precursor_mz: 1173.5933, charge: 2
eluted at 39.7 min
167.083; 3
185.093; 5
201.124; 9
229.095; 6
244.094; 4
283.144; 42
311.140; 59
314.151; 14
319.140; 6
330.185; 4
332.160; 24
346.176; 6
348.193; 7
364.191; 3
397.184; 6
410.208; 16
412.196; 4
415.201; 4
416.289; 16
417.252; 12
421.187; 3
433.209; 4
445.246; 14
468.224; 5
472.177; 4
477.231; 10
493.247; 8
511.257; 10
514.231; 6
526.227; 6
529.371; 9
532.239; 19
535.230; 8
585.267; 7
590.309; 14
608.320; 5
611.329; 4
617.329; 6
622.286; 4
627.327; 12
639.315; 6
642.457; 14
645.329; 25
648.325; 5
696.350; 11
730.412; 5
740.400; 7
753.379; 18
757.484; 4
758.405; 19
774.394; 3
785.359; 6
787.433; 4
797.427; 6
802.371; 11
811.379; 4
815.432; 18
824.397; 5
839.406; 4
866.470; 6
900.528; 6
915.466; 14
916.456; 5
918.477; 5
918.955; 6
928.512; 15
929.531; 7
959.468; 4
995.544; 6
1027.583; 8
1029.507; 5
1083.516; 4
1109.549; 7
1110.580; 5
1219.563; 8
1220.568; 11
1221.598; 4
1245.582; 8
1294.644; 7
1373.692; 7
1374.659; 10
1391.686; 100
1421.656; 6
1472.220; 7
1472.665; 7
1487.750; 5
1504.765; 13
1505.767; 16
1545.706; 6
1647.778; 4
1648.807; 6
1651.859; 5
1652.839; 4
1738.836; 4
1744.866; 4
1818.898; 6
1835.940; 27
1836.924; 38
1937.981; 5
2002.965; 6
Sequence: YFVTPSFLPGQNELYINTDK (99%)
PTMs: none
Molecular formula: C110H160N24O33
Precursor error: +6.0 ppm
Bonds covered: 13 of 19
Precursor neutral mass: 2345.172 Da
Order taken from the database: Y1-F2, Q11-E13, N17-K20
Annotation: 477.231 -> y4 | 590.309 -> y5 | 753.379 -> y6 | 866.470 -> y7 | 1294.644 -> y11 | 1391.686 -> y12 | 696.350 -> y12²⁺ | 1504.765 -> y13 | 1651.859 -> y14 | 1738.836 -> y15 | 1835.940 -> y16 | 918.477 -> y16²⁺ | 311.140 -> b2 | 410.208 -> b3 | 511.257 -> b4 | 1109.549 -> b10 | 1220.568 -> y10-NH3 | 639.315 -> y11-NH3²⁺ | 1373.692 -> y12-H2O | 1374.659 -> y12-NH3 | 1487.750 -> y13-NH3 | 1818.898 -> y16-NH3 | 493.247 -> b4-H2O | 824.397 -> b7-H2O | 283.144 -> a2 | 167.083 -> internal PS-H2O | 185.093 -> internal PS | 201.124 -> internal VT | 244.094 -> internal NE | 314.151 -> internal PSF-H2O | 330.185 -> internal FVT-H2O | 332.160 -> internal PSF | 348.193 -> internal FVT | 397.184 -> internal PGQN | 433.209 -> internal TPSF | 445.246 -> internal FVTP | 526.227 -> internal PGQNE | 1505.767 -> y13 13C
Further peaks fit a co-eluting peptide: NNDQLLNNTVFNFYLNC[+57.0215]NK (2+, m/z 1173.06): 229.095 -> b2 | 421.187 -> y3 | 472.177 -> b4 | 535.230 -> y4 | 585.267 -> b5 | 811.379 -> y6 | 1219.563 -> y9

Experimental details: Experimental condition: organism: Plasmodium falciparum; strain: NF54; extract: streptavidin pull-down of biotinylated proteins; method: nanoLC-MS/MS Orbitrap Exploris 480 DDA positive mode. Protein cleavage by trypsin. Fragmentation by HCD.